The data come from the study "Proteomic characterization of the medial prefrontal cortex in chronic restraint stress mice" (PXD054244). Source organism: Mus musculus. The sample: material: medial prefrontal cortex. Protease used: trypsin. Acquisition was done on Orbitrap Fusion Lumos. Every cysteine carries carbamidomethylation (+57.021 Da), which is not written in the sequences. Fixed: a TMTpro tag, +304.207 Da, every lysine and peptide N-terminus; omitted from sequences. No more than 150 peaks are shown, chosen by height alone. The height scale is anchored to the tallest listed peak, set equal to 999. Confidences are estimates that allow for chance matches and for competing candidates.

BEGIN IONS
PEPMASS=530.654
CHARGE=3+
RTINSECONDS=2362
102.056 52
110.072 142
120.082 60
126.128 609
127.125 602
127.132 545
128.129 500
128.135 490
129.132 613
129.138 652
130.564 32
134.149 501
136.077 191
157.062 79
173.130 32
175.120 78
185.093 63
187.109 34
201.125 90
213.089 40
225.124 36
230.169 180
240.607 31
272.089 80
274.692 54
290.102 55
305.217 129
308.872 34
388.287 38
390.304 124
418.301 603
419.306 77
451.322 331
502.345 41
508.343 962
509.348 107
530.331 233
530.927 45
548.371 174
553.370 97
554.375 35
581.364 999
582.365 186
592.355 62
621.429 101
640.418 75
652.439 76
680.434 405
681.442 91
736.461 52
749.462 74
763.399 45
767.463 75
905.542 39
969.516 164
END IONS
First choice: LYVSSDLGK
Estimated confidence: 0.99
Other possibilities: none
Chemical formula: C60[13C]14H122N12[15N]4O21 | Calculated mass: 1588.9322 Da | Matched intensity: 84% | Neutral mass: 1588.940 Da | Residues whose order the peaks leave open: none
Identified fragments: y1 at 451.322, y2 at 508.343, y3 at 621.429, y4 at 736.461, b1 at 418.301, b2 at 581.364, b3 at 680.434, b4 at 767.463, b6 at 969.516, b4-H2O at 749.462, a1 at 390.304, a2 at 553.370, a3 at 652.439, int VS at 187.109, int SSD-H2O at 272.089, int SSD at 290.102, immonium Y at 136.077, tag ion at 305.217, reporter at 126.128, reporter at 127.125, reporter at 127.132, reporter at 128.129, reporter at 128.135, reporter at 129.132, reporter at 129.138, reporter at 134.149, b1 iso1 at 419.306, y2 iso1 at 509.348, a2 iso1 at 554.375, b2 iso1 at 582.365, b3 iso1 at 681.442